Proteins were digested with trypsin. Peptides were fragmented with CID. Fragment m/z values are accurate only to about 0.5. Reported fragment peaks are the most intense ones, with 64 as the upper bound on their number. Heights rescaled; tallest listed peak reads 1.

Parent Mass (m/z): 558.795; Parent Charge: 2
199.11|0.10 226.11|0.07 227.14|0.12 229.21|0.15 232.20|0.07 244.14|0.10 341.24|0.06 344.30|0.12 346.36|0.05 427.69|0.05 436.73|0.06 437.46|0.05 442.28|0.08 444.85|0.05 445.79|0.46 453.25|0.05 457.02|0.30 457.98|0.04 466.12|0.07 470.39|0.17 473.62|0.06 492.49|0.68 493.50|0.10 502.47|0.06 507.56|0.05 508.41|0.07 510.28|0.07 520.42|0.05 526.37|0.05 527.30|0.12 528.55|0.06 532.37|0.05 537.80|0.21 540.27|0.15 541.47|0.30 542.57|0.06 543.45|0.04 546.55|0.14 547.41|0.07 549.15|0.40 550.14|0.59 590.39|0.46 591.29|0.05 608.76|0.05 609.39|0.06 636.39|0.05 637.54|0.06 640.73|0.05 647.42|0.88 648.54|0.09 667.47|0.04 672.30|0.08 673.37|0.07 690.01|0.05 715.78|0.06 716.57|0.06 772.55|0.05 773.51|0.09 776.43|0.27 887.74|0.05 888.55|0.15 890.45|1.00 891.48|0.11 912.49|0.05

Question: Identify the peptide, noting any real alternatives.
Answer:
1. LINEGPFNGR - 99%

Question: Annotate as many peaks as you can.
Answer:
* 890.45 = y8
* 647.42 = y6
* 550.14 = parent-H2O 2+
* 590.39 = y5
* 445.79 = y8 2+
* 776.43 = y7
* 470.39 = b4
* 527.30 = b5
* 227.14 = b2
* 891.48 = y8 13C
* 199.11 = a2
* 648.54 = y6 13C
* 442.28 = a4
* 232.20 = y2
* 510.28 = b5-NH3
* 341.24 = b3
* 591.29 = y5 13C
* 453.25 = b4-NH3
* 346.36 = y3

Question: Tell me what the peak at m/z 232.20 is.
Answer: m/z 232.20 is assigned as y2, that is, the last 2 residues (GR), charge 1+.

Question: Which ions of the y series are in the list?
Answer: y2, y3, y5, y6, y7 and y8.